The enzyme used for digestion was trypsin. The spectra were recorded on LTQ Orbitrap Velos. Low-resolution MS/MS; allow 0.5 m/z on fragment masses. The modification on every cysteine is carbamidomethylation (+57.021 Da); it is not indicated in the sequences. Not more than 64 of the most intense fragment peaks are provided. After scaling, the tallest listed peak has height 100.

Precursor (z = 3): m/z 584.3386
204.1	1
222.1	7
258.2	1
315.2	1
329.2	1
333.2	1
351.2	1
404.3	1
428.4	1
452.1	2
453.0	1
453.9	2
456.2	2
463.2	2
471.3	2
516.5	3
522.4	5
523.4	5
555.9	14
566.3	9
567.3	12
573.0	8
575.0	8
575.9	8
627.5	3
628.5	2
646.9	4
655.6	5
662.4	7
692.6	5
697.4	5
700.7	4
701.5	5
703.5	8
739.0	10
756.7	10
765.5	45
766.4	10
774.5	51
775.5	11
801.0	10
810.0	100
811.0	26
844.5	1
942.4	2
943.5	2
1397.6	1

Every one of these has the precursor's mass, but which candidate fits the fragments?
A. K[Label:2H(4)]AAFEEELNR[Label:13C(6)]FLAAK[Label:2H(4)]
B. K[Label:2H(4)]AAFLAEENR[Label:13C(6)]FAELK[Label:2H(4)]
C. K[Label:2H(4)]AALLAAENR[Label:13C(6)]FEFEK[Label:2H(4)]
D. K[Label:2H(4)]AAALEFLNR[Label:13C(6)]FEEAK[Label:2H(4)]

The answer is D. Counting the matched b and y ions gives 8 for A, 6 for B, 7 for C and 13 for D.

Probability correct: 99%
Fragment ions: y2 = 222.1; y10(2+) = 646.9; y11(2+) = 703.5; y12(2+) = 739.0; b13-H2O(2+) = 756.7; b13(2+) = 765.5; y13(2+) = 774.5; b14(2+) or y14-H2O(2+) = 801.0; y14(2+) = 810.0